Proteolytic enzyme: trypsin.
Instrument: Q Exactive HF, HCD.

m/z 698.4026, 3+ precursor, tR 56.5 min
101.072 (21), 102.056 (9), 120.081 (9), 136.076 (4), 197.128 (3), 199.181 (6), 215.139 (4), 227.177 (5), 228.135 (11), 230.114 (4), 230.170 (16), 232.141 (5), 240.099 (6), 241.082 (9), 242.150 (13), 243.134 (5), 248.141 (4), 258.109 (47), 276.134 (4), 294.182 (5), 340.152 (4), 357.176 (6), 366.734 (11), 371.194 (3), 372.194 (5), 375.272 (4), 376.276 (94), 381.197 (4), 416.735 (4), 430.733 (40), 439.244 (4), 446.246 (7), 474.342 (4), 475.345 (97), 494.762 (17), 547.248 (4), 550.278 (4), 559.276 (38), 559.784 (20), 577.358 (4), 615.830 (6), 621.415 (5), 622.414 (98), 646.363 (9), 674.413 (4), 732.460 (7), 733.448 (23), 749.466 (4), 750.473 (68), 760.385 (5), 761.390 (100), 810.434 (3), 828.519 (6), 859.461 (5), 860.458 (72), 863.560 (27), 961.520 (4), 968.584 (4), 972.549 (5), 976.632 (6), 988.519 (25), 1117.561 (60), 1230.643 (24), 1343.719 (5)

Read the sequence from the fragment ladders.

The precursor has m/z 698.4026 and charge 3+, which gives a neutral mass of 2092.186 Da.

The y ions, taken from the C-terminus, build up from water plus a proton (19.018):
y1 376.276: +357.258 = K(+229.16)
y2 475.345: +99.069 = V
y3 622.414: +147.069 = F
y4 750.473: +128.059 = Q
y5 863.560: +113.087 = L/I
From the final y ion to the whole peptide (MH+): 1229.63 = an unassigned stretch

Stepping through the b ions from the N-terminus, beginning from a proton (1.007):
b2 446.246: +445.239 = a gap that fits D + T, or E + S, after taking off the terminal +229.16 (order open)
b4 646.363: +200.117 = a gap that fits L/I + S, or T + V (order open)
b5 761.390: +115.027 = D
b6 860.458: +99.068 = V
b7 988.519: +128.061 = Q
b8 1117.561: +129.042 = E
b9 1230.643: +113.082 = L/I
b10 1343.719: +113.076 = L/I

These steps get as far as {445.239}{200.117}DVQELLQFVK(+229.16), leaving the gaps open. I and L are not distinguished.

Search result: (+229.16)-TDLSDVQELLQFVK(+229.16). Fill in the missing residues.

Gap 445.239 -> (+229.16)-TD (445.238)
Gap 200.117 -> LS (200.116)
The whole peptide comes to 2092.182 Da, against 2092.186 measured.

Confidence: confident
Marked peaks:
101.072 imm(Q)
102.056 imm(E)
120.081 imm(F)
199.181 int. LL-CO
215.139 int. EL-CO
227.177 int. LL
228.135 int. VQ
230.114 int. QE-CO
230.170 cleaved tag
240.099 int. QE-H2O
242.150 int. LQ
243.134 int. EL
248.141 int. QF-CO
258.109 int. QE
276.134 int. QF
357.176 int. VQE
371.194 int. QEL
376.276 y1
446.246 b2
475.345 y2
622.414 y3
646.363 b4
732.460 y4-H2O
733.448 y4-NH3
750.473 y4
761.390 b5
860.458 b6
863.560 y5
988.519 b7
1117.561 b8
1230.643 b9
1343.719 b10